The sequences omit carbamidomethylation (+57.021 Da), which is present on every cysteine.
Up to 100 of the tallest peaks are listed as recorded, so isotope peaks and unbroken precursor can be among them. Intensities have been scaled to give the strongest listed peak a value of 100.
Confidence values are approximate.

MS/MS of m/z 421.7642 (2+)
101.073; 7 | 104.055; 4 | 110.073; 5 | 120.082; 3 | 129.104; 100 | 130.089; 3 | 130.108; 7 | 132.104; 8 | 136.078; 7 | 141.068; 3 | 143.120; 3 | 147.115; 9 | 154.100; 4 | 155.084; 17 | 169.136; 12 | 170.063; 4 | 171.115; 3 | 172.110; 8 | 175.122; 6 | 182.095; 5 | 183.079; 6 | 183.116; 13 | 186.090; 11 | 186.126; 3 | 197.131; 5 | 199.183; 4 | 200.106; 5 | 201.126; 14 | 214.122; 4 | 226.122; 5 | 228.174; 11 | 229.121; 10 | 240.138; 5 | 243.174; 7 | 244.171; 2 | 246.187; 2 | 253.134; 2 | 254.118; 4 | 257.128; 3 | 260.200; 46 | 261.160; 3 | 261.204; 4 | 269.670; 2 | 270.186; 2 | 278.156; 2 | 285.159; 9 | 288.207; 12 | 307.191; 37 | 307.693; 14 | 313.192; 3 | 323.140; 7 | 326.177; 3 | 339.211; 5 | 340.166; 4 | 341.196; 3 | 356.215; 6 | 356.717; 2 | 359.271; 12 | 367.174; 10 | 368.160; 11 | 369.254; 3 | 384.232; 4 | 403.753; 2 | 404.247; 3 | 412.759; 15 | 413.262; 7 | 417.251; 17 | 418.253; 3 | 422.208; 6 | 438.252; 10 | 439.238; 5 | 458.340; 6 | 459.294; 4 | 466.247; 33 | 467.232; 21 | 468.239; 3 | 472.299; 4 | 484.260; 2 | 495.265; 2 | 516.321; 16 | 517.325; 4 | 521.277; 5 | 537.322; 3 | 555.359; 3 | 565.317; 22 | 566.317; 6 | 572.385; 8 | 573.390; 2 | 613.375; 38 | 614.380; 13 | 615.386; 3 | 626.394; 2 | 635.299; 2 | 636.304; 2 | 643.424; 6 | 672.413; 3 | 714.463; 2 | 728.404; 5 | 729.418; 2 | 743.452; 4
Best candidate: QAANVVKL 99%
Monoisotopic mass: 841.5022 Da
Precursor mass error: +13.9 ppm
Intensity explained: 36%
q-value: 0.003
Measured neutral mass: 841.514 Da
Specificity: one end was not made by the enzyme
Ion assignments:
| m/z | ion |
|---|---|
| 101.073 | a(1) |
| 132.104 | y(1) |
| 172.110 | a(2) |
| 182.095 | b(2)-H2O |
| 183.079 | b(2)-NH3 |
| 200.106 | b(2) |
| 243.174 | y(2)-NH3 |
| 253.134 | b(3)-H2O |
| 254.118 | b(3)-NH3 |
| 257.128 | int AAN |
| 260.200 | y(2) |
| 261.204 | y(2) isotope |
| 285.159 | int ANV |
| 313.192 | int NVV |
| 356.215 | b(7)++ |
| 356.717 | b(7)++ isotope |
| 359.271 | y(3) |
| 367.174 | b(4)-H2O |
| 368.160 | b(4)-NH3 |
| 384.232 | int ANVV |
| 412.759 | p-H2O++ |
| 413.262 | p-H2O++ isotope |
| 458.340 | y(4) |
| 466.247 | b(5)-H2O |
| 467.232 | b(5)-NH3 |
| 468.239 | b(5)-NH3 isotope |
| 484.260 | b(5) |
| 555.359 | y(5)-NH3 |
| 565.317 | b(6)-H2O |
| 566.317 | b(6)-H2O isotope |
| 572.385 | y(5) |
| 573.390 | y(5) isotope |
| 626.394 | y(6)-NH3 |
| 643.424 | y(6) |
| 714.463 | y(7) |

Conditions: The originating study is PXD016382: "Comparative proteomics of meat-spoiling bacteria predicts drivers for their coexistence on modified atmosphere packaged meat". Sample conditions: material: bacterial cells; medium: meat simulation medium; time: exponential growth phase. Cleavage enzyme: trypsin. Fragmentation was carried out by HCD, with Q Exactive HF-X as the instrument.